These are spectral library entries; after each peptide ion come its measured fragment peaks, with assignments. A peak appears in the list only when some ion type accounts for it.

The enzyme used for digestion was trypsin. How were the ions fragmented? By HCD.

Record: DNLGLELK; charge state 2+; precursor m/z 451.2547
Masse 102.055, Int. 142 = E immonium; Masse 129.102, Int. 645 = y1-H2O;
Masse 130.086, Int. 458 = y1-NH3; Masse 143.118, Int. 125 = int LG-CO;
Masse 147.113, Int. 888 = y1; Masse 171.113, Int. 177 = int LG;
Masse 202.083, Int. 298 = a2; Masse 212.067, Int. 229 = b2-H2O;
Masse 213.050, Int. 238 = b2-NH3; Masse 215.140, Int. 113 = int LE-CO;
Masse 230.078, Int. 999 = b2; Masse 242.188, Int. 114 = y2-H2O;
Masse 243.134, Int. 147 = int LE; Masse 260.197, Int. 948 = y2;
Masse 300.155, Int. 307 = int GLE; Masse 371.230, Int. 358 = y3-H2O;
Masse 383.155, Int. 187 = b4-NH3; Masse 389.239, Int. 221 = y3;
Masse 413.243, Int. 139 = int LGLE; Masse 502.324, Int. 345 = y4;
Masse 559.347, Int. 888 = y5; Masse 672.429, Int. 396 = y6;
Masse 769.451, Int. 100 = y7-NH3
Confidence: near certain

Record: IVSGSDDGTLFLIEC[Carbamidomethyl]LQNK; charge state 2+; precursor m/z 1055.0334
Masse 185.166, Int. 912 = a2; Masse 213.160, Int. 464 = b2;
Masse 261.157, Int. 375 = y2; Masse 371.206, Int. 212 = y3-H2O;
Masse 372.184, Int. 175 = y3-NH3; Masse 389.217, Int. 190 = y3;
Masse 662.331, Int. 619 = y5; Masse 791.377, Int. 999 = y6;
Masse 814.355, Int. 247 = b9-H2O; Masse 904.457, Int. 882 = y7;
Masse 1017.536, Int. 741 = y8; Masse 1164.614, Int. 921 = y9;
Masse 1277.675, Int. 579 = y10; Masse 1435.757, Int. 238 = y12;
Masse 1809.874, Int. 225 = y16
Confidence: near certain

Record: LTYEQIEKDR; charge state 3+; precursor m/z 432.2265
Masse 136.076, Int. 999 = Y immonium; Masse 175.119, Int. 160 = y1;
Masse 187.144, Int. 137 = a2; Masse 215.139, Int. 56 = b2;
Masse 237.124, Int. 227 = int TY-CO; Masse 247.107, Int. 42 = int TY-H2O;
Masse 265.119, Int. 114 = int TY; Masse 293.115, Int. 44 = int YE;
Masse 385.711, Int. 54 = y6-H2O++; Masse 386.207, Int. 64 = y6-NH3++;
Masse 394.715, Int. 39 = y6++; Masse 418.237, Int. 56 = y3;
Masse 450.235, Int. 104 = y7-H2O++; Masse 459.237, Int. 45 = y7++;
Masse 540.767, Int. 125 = y8++; Masse 547.288, Int. 118 = y4;
Masse 591.292, Int. 69 = y9++; Masse 660.368, Int. 97 = y5;
Masse 771.409, Int. 34 = y6-NH3; Masse 788.430, Int. 129 = y6;
Masse 917.467, Int. 160 = y7
Confidence: near certain